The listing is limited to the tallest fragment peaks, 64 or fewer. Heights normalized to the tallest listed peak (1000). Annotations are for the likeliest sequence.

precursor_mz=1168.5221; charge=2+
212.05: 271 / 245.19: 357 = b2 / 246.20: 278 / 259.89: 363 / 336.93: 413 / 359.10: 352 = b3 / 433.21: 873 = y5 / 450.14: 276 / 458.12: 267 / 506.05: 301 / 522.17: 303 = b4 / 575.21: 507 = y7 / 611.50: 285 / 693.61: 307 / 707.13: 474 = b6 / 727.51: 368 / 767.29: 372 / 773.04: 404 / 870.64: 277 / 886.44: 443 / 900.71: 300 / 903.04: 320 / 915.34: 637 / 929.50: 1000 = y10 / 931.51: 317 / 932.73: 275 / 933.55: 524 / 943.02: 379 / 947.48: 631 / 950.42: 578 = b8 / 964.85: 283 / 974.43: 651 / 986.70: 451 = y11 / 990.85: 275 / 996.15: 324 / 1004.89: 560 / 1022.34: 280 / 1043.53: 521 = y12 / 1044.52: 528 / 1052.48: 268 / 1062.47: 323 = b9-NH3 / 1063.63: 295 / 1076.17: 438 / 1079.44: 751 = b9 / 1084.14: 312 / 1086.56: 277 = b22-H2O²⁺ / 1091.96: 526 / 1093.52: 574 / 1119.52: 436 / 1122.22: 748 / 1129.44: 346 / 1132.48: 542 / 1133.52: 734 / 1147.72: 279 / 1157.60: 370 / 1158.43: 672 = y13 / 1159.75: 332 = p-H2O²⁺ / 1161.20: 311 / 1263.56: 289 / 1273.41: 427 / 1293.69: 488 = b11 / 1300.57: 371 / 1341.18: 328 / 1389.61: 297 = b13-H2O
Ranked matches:
1. [Acetyl]-AMNYNAKDEVDGGPPC[Carbamidomethyl]AAGGTAK (confidence 99%)
PTMs: acetylation on the N-terminus and carbamidomethylation on C16; Elemental formula: C96H150N28O36S2; Calculated monoisotopic mass: 2335.0209 Da; Explained intensity: 32%; Backbone bonds with an ion: 12 of 22; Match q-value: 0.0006; Organism: Sus scrofa; Observed mass: 2335.030 Da

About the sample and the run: Sample source (organism): Sus scrofa domesticus. Sample conditions: strain: Duroc; material: seminal plasma extracellular vesicles; method: nano-LC C18, Orbitrap Fusion Lumos, positive mode, data-dependent acquisition. Protein digestion was performed with trypsin. Fragmentation by HCD. Fragment m/z values are accurate only to about 0.5.